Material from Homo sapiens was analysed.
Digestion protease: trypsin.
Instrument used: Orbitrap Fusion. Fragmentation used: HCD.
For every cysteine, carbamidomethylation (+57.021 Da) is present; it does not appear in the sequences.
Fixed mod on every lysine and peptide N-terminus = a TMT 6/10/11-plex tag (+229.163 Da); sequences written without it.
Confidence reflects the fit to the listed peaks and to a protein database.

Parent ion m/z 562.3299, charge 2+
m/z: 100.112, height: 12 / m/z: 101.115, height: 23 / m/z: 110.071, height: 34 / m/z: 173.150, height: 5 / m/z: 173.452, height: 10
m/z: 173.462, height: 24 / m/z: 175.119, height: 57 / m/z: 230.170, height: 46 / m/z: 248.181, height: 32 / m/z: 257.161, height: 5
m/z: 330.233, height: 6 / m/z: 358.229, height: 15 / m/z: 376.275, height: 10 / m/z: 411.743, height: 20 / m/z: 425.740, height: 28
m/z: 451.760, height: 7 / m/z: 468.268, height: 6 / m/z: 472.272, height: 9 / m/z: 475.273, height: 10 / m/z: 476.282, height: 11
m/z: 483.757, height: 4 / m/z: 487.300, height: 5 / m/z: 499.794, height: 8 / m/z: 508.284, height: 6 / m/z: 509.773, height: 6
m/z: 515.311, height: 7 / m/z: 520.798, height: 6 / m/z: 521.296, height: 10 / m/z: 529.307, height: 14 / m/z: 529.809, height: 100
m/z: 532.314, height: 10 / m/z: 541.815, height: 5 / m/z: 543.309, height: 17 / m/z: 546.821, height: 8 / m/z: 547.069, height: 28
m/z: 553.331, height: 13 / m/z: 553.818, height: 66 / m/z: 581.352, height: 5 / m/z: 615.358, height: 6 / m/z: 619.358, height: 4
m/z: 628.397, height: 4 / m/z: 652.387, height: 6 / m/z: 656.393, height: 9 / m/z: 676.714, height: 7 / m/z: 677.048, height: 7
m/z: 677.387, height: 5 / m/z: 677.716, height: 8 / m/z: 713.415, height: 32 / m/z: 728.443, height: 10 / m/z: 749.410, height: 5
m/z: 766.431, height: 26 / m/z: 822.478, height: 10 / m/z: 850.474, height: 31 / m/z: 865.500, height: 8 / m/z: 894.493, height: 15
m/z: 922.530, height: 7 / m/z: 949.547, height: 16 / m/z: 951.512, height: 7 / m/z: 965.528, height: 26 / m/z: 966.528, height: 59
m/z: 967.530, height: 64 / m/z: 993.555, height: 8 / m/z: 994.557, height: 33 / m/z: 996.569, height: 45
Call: QNALGHVR
Probability correct: 99%
PTMs: only the fixed ones | Formula: C45[13C]4H83N16[15N]O13 | Share of listed intensity explained: 41% | Bond coverage: 7 of 7 | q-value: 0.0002 | Protein: 1-acyl-sn-glycerol-3-phosphate acyltransferase epsilon (AGPAT5, Q9NUQ2) | Protein positions: 109-116 | Organism: Homo sapiens | Neutral mass: 1122.645 Da | Residues whose order the peaks leave open: none
Fragment matches: 110.071 -> H immonium; 175.119 -> y_1; 230.170 -> cleaved tag; 257.161 -> y_2-NH3; 330.233 -> a_1; 358.229 -> b_1; 425.740 -> b_6^2; 468.268 -> y_4; 472.272 -> b_2; 475.273 -> b_7^2; 515.311 -> a_3; 543.309 -> b_3; 553.331 -> precursor-H2O^2; 553.818 -> precursor-NH3^2; 581.352 -> y_5; 628.397 -> a_4; 652.387 -> y_6; 656.393 -> b_4; 713.415 -> b_5; 749.410 -> y_7-NH3; 766.431 -> y_7; 822.478 -> a_6; 850.474 -> b_6; 949.547 -> b_7